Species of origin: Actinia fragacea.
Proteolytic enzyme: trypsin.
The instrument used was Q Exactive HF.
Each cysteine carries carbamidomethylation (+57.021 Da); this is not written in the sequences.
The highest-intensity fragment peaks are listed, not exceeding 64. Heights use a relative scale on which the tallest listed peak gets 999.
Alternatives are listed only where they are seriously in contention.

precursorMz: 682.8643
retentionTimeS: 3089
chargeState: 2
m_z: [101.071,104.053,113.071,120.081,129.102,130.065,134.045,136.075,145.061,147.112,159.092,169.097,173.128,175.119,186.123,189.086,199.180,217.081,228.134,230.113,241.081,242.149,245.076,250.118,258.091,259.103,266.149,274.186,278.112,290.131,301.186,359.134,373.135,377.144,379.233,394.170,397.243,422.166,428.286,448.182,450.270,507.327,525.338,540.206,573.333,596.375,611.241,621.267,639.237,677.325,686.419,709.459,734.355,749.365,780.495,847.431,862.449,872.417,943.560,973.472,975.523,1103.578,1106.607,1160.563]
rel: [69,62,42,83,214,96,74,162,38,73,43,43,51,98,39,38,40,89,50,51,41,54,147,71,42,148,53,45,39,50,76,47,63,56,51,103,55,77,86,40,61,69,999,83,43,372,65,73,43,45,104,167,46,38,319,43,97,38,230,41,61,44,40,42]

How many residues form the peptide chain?
The peptide has 13 residues.

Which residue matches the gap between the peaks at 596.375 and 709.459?
The spacing of 113.084 matches leucine or isoleucine (L/I), whose residue mass is 113.084.

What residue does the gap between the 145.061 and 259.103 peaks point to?
The separation is 114.042, consistent with asparagine (N) at residue mass 114.043.

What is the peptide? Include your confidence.
- GSNYYAIAPPALK (0.99)

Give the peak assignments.
y1 (147.112), y4 (428.286), y5 (525.338), y6 (596.375), y7 (709.459), y8 (780.495), y9 (943.560), b2 (145.061), b3 (259.103), b4 (422.166), y1-H2O (129.102), b6-NH3 (639.237), a4 (394.170), int(AP) (169.097), int(NY-CO) (250.118), int(APP) (266.149), int(NY) (278.112), int(IAPP) (379.233), imm Y (136.075)

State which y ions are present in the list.
y1, y4, y5, y6, y7, y8 and y9.